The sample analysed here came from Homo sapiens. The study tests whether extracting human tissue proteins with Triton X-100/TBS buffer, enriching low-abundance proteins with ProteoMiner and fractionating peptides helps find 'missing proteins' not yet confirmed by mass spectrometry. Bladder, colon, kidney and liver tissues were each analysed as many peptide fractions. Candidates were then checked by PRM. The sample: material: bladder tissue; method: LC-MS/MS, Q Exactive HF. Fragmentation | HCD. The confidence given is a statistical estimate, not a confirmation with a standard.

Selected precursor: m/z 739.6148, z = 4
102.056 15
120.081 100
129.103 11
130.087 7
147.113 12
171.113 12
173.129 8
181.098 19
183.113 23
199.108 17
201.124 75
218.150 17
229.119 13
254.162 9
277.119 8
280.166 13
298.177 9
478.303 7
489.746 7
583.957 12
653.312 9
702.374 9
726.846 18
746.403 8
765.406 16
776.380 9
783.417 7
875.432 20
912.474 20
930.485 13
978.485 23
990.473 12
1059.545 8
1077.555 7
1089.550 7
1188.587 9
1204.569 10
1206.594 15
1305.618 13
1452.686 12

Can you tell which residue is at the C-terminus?
Lysine (K)

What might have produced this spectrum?
1. Q[+0.9840]VPRPGFFFEPTVFTDVEDHMFIAK [0.99]

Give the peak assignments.
102.06 → a1+
120.08 → F immonium
129.10 → y1-H2O+
130.09 → y1-NH3+
147.11 → y1+
171.11 → int(PT-CO)
181.10 → int(PT-H2O)
199.11 → int(PT)
201.12 → a2+
218.15 → y2+
229.12 → b2+
254.16 → int(PR)
277.12 → int(FE)
298.18 → a3+
478.30 → y4+
583.96 → y15+++
653.31 → y11++
702.37 → int(PRPGFF)
726.85 → y12++
746.40 → y6+
765.41 → b7-H2O+
776.38 → y13++
783.42 → b7+
875.43 → y15++
912.47 → b8-H2O+
930.49 → b8+
990.47 → y8+
1059.55 → b9-H2O+
1077.56 → b9+
1089.55 → y9+
1188.59 → b10-H2O+
1204.57 → y10+
1206.59 → b10+
1305.62 → y11+
1452.69 → y12+

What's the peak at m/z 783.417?
What appears at m/z 783.417 is b7+, namely the first 7 residues (QVPRPGF), charge 1+.